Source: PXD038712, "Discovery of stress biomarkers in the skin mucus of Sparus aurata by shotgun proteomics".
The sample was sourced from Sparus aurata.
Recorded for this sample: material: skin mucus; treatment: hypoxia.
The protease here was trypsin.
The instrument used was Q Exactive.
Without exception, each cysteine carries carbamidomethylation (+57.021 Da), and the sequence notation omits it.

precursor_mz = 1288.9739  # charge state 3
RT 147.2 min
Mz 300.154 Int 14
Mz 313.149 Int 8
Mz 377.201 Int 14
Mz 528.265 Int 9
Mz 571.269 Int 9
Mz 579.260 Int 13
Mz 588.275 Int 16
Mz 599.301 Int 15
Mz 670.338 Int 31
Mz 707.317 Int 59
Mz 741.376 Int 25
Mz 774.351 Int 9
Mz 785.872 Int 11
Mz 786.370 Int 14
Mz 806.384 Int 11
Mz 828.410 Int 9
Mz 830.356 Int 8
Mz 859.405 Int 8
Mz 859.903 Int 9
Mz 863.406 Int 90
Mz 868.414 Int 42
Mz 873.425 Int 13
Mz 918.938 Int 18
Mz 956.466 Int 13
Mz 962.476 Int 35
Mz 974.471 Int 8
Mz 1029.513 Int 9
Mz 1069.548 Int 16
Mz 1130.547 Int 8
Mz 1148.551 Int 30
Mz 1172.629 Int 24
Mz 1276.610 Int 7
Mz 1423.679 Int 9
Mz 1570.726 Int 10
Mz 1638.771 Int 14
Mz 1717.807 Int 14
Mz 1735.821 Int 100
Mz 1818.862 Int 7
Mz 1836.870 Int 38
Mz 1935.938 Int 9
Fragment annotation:
b3: 300.154
TPGG internal: 313.149
y3: 377.201
b5: 528.265
y5: 579.260
PGGTFQ internal: 588.275
b6: 599.301
b7: 670.338
y7: 707.317
b8: 741.376
y8: 806.384
b9: 828.410
y17-H2O²⁺: 859.405
y17-NH3²⁺: 859.903
y9: 863.406
y17²⁺: 868.414
y18²⁺: 918.938
b10: 956.466
y10: 962.476
b11: 1069.548
y11-H2O: 1130.547
y11: 1148.551
y12: 1276.610
y13: 1423.679
b16: 1570.726
y16: 1638.771
b17: 1717.807
y17: 1735.821
y18-H2O: 1818.862
y18: 1836.870
y19: 1935.938
Ranking: {"AVELDAAASQLNSNDAFVLVTPGGTFQWVGVGASDTEK": "high, 99%"}
PTMs: none
Elemental formula: C170H262N44O59
Calculated mass: 3863.8854 Da
Mass error: +3.7 ppm
Intensity explained: 87%
Bond coverage: 23 of 37
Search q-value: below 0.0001
From protein: Gelsolin (GSN, A0A671YZN2)
Position in protein: 567-604
Organism: Sparus aurata
Order not fixed by the main ion series: A1-E3, L4-D5, N12-A16, V18-L19, G23-T25, G32-A33, S34-D35, T36-K38